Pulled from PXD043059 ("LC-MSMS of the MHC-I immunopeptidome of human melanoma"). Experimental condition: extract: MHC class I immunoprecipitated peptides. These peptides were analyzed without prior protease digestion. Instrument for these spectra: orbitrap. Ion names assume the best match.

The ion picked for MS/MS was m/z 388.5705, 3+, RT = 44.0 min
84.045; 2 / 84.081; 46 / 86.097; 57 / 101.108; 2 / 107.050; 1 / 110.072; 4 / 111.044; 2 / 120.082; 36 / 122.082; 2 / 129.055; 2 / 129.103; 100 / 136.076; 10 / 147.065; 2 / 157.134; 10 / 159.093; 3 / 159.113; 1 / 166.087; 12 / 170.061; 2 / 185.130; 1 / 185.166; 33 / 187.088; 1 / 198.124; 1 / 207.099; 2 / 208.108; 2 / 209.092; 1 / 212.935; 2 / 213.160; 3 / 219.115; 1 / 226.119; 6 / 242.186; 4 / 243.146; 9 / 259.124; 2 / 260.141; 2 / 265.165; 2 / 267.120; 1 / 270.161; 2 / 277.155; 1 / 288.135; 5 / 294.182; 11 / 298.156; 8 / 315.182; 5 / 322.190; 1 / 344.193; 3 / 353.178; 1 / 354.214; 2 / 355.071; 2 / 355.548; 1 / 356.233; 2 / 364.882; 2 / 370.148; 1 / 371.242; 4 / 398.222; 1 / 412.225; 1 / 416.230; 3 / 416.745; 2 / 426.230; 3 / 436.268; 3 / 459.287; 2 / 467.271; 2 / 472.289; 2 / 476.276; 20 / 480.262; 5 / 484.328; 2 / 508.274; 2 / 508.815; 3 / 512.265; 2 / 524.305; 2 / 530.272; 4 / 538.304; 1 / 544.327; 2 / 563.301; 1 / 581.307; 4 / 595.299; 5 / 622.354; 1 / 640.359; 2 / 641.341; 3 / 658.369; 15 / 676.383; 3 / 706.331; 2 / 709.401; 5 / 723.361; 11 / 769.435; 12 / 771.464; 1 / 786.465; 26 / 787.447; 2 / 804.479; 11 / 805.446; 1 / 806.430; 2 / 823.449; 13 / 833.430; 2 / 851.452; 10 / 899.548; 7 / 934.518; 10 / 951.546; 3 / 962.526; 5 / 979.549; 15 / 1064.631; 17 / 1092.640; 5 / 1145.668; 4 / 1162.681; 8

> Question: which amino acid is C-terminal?
Phenylalanine [F].

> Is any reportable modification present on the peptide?
Nope.

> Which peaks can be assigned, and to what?
y1 +F at 166.087; y2 +K at 294.182; y3 +W at 480.262; y4 +T at 581.307; y5 +K at 709.401; y6 +N at 823.449; y6(2+) at 412.225; y7 +K at 951.546; y7(2+) at 476.276; y8 +I at 1064.631; y8(3+) at 355.548; b2 +VI at 213.160; y2-NH3 at 277.155; y4-H2O at 563.301; y6-H2O at 805.446; y6-NH3 at 806.430; y7-NH3 at 934.518; y7-H2O(2+) at 467.271; y8-NH3(2+) at 524.305; a2 at 185.166; int(NKT) at 344.193; int(IKN) at 356.233; int(KNK) at 371.242; int(KTW-H2O) at 398.222; int(KTW) at 416.230; int(KNKT) at 472.289; int(IKNK) at 484.328; int(NKTW) at 530.272; int(KTWK) at 544.327; imm K-NH3 at 84.081; imm L/I at 86.097; imm K at 101.108; imm F at 120.082; imm W at 159.093

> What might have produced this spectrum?
#1 VIKNKTWKF, 99%